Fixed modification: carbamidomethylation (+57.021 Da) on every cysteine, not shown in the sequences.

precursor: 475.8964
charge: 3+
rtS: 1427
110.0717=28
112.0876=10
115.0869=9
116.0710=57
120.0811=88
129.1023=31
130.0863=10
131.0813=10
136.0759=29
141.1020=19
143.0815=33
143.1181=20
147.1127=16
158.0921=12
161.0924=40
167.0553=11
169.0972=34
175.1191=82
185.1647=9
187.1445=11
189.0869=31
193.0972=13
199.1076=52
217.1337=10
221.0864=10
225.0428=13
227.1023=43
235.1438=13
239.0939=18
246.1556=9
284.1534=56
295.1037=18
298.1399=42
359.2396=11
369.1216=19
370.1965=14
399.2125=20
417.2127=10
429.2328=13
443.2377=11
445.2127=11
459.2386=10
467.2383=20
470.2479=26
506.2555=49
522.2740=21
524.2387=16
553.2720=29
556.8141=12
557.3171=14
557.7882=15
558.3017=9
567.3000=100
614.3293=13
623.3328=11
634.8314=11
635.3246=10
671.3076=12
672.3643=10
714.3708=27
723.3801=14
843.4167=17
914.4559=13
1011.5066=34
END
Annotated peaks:
imm. H: 110.0717
imm. R-NH3: 112.0876
imm. F: 120.0811
int PA-CO: 141.1020
y1-NH3: 158.0921
a2: 161.0924
int PA: 169.0972
y1: 175.1191
b2: 189.0869
int TP: 199.1076
int PE: 227.1023
y5^2: 284.1534
int EPA: 298.1399
y3: 399.2125
int PAEF: 445.2127
y4: 470.2479
y9^2: 506.2555
int PEPAE: 524.2387
y5: 567.3000
int PEPAEF: 671.3076
y6: 714.3708
y7: 843.4167
y8: 914.4559
y9: 1011.5066
Shortlist:
#1 STPEPAEFPASHR 99%
Modified residues: none
Elemental formula: C62H92N18O21
Calculated mass: 1424.6684 Da
Matched intensity: 58%
Backbone bonds with an ion: 9 of 12
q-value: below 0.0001
Protein's organism: Frankia alni
Observed mass: 1424.667 Da

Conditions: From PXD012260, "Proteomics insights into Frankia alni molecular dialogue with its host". Species: Frankia alni ACN14a. Recorded for this sample: strain: ACN14a. The enzyme used for digestion was trypsin. Source instrument: Q Exactive.